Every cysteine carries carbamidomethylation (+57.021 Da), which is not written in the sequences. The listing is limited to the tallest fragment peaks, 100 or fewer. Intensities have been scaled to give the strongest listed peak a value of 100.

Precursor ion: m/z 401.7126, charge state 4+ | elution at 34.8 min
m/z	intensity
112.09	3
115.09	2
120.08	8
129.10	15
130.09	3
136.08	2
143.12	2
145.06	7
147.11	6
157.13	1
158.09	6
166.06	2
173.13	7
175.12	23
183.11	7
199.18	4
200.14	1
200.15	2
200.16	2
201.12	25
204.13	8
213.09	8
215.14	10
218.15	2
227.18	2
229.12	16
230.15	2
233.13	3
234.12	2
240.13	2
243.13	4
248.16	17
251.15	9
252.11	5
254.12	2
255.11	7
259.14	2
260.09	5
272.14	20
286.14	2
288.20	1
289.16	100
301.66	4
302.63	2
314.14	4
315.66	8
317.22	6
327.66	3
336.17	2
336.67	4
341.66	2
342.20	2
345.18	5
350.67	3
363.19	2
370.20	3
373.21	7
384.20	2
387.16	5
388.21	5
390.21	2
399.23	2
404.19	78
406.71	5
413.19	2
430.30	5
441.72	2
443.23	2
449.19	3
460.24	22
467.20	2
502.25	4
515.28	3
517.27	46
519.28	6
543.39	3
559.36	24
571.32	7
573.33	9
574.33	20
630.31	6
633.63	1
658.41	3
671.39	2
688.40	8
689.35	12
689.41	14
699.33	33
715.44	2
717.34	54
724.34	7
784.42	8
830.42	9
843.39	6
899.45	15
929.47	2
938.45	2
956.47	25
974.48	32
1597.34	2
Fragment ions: 175.12 [y1] | 289.16 [y2] | 404.19 [y3] | 517.27 [y4] | 259.14 [y4(2+)] | 251.15 [b2] | 388.21 [b3] | 502.25 [b4] | 630.31 [b5] | 315.66 [b5(2+)] | 717.34 [b6] | 830.42 [b7] | 974.48 [b9] | 158.09 [y1-NH3] | 272.14 [y2-NH3] | 387.16 [y3-NH3] | 370.20 [b3-H2O] | 699.33 [b6-H2O] | 406.71 [b7-H2O(2+)] | 899.45 [b8-H2O] | 956.47 [b9-H2O] | 173.13 [internal SL-CO] | 183.11 [internal SL-H2O] | 199.18 [internal LL-CO] | 201.12 [internal SL] | 227.18 [internal LL] | 229.12 [internal LD] | 252.11 [internal HN] | 342.20 [internal LLD] | 345.18 [internal SLSG] | 399.23 [internal GLLD] | 467.20 [internal HNQS] | 112.09 [Imm-R-NH3]
Candidate sequences:
- LHHNQSLSGLLDNR, probability 99%
Elemental formula: C67H110N24O22; Precursor error: -0.8 ppm; Bonds covered: 11 of 13; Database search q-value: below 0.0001; Precursor neutral mass: 1602.821 Da; Residues whose order the peaks leave open: L1-H2, S8-G9
Probably mixed in: SGDILIGK, 2+, precursor 401.74. Ions: 145.06 [b2] | 147.11 [y1] | 204.13 [y2] | 260.09 [b3] | 317.22 [y3] | 430.30 [y4] | 543.39 [y5] | 658.41 [y6] | 715.44 [y7]

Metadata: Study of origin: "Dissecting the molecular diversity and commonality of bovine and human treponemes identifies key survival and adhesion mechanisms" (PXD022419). Sample conditions: organism: Treponema phagedenis; material: cell pellet. Proteins were subjected to digestion with trypsin. Source instrument: Q Exactive.